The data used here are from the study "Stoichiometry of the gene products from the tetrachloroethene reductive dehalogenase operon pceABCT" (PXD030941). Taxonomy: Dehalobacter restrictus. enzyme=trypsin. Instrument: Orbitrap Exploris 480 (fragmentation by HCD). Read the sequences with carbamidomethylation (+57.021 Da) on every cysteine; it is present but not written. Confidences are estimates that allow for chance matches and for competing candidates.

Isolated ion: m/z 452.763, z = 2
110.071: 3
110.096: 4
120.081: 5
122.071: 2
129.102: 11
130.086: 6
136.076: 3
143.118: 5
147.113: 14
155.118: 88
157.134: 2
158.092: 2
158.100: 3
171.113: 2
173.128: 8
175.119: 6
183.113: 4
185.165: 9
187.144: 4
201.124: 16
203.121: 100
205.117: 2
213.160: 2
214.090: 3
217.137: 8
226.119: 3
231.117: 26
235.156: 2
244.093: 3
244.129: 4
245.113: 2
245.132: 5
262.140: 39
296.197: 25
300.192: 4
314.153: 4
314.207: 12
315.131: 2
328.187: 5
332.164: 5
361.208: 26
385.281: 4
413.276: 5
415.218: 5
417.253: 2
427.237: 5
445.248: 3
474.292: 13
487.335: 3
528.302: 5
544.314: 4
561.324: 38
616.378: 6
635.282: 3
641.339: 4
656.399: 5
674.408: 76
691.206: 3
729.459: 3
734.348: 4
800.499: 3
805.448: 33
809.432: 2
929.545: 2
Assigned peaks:
mz,ion
147.113,y1 +K
262.140,y2 +D
361.208,y3 +V
474.292,y4 +L
561.324,y5 +S
674.408,y6 +L
805.448,y7 +M
231.117,b2 +VM
544.314,b5 +LSL
129.102,y1-H2O
130.086,y1-NH3
244.129,y2-H2O
245.113,y2-NH3
656.399,y6-H2O
203.121,a2
185.165,int(LV-CO)
213.160,int(LV)
217.137,int(ML-CO)
245.132,int(ML)
300.192,int(SLV)
314.153,int(MLS-H2O)
328.187,int(LVD)
332.164,int(MLS)
413.276,int(LSLV)
415.218,int(SLVD)
445.248,int(MLSL)
Likeliest peptide: VMLSLVDK
ID confidence: 99%
Formula: C40H73N9O12S
Calculated mass: 903.5099 Da
Share of listed intensity explained: 64%
Backbone bonds with an ion: 7 of 7
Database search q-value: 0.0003
Source protein: Adenylosuccinate lyase (GQ588_05365, A0A857DIE7)
Organism: Dehalobacter restrictus
Residues the ladder does not order: none
Likely interfering peptide: VTLNEAIEIAKR (3+, m/z 452.93): y1 175.119, b2 201.124, b3 314.207, y4 487.335, y5 616.378, y6 729.459, y7 800.499, y8 929.545